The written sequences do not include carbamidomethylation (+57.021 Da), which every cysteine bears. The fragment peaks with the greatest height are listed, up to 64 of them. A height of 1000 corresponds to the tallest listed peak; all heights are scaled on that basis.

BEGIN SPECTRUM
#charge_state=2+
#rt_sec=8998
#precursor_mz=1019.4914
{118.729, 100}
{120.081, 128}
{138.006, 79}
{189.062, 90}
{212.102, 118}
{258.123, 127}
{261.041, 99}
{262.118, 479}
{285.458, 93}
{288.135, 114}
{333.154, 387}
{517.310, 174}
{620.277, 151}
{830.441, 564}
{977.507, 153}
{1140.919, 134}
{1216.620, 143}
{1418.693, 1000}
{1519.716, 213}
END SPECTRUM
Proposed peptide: FNAWTPNTEFPTDTQIR
Confidence in the match: good
Not ruled out: none close
PTMs: none
Calculated mass: 2036.9592 Da
Explained intensity: 83%
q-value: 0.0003
From protein: Xyloglucan endotransglycosylase/hydrolase (xth1, Q4A3V4)
Measured neutral mass: 2036.968 Da
Order not shown by the fragments: F1-N2, P6-E9, P11-D13, T14-R17
Labelled peaks: immonium F (120.08) | internal-PN (212.10) | internal-AW (258.12) | b2 (262.12) | internal-WT (288.14) | b3 (333.15) | y4 (517.31) | b5 (620.28) | y7 (830.44) | y8 (977.51) | y12 (1418.69) | y13 (1519.72)

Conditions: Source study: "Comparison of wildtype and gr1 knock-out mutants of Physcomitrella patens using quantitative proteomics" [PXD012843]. Biological source: Physcomitrium patens. Recorded for this sample: material: protonema; treatment: high light; time: 1 h; mixed genotypes: wild type background (plastid roGFP2 sensor line) and gr1 knockout. Protease: trypsin. Note that the data were acquired on Q Exactive with HCD fragmentation.